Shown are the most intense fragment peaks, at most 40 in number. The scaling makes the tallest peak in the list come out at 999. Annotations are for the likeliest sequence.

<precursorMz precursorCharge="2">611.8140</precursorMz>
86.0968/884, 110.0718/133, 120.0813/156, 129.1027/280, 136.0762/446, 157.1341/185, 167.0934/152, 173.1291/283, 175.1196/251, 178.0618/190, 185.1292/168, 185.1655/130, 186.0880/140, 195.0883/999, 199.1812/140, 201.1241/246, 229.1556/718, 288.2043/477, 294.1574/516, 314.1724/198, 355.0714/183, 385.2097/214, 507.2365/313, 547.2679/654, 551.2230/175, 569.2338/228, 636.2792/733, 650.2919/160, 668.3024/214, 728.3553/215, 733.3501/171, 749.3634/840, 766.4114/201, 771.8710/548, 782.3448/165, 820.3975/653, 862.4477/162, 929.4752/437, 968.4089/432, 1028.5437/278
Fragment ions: b2 = 195.0883 | immonium L/I = 86.0968 | b7 = 820.3975 | b3 = 294.1574 | y2 = 288.2043 | immonium Y = 136.0762 | y7 = 929.4752 | y8 = 1028.5437 | y1 = 175.1196 | y6 = 766.4114 | a2 = 167.0934 | immonium H = 110.0718
Possible peptides:
  GHVYSIYDLR, probability 99%
PTMs: none; Chemical formula: C56H83N15O16; Calculated monoisotopic mass: 1221.6142 Da; Error: -0.6 ppm; Share of listed intensity explained: 40%; Bond coverage: 6 of 9; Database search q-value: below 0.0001; Measured neutral mass: 1221.613 Da; Residues whose order the peaks leave open: G1-H2, S5-Y7

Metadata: Proteins extracted from anaerobic cultures, FASP trypsin digestion (30 kDa filters), desalted; 1 µg peptides on XSelect CSH C18 nanoLC, 90 min gradient, Orbitrap Fusion DDA, HCD MS2 at 30,000 resolution, 5 m/z isolation window. Sample details: organism: mouse cecal microbiota; treatment: 100% U-13C glucose labelling; medium: deoxygenated M9 medium with 0.3 g/L sodium thioglycolate; setting: anaerobic incubation. The proteins underwent trypsin digestion. Mass spectrometer Orbitrap Fusion Lumos, fragmentation HCD.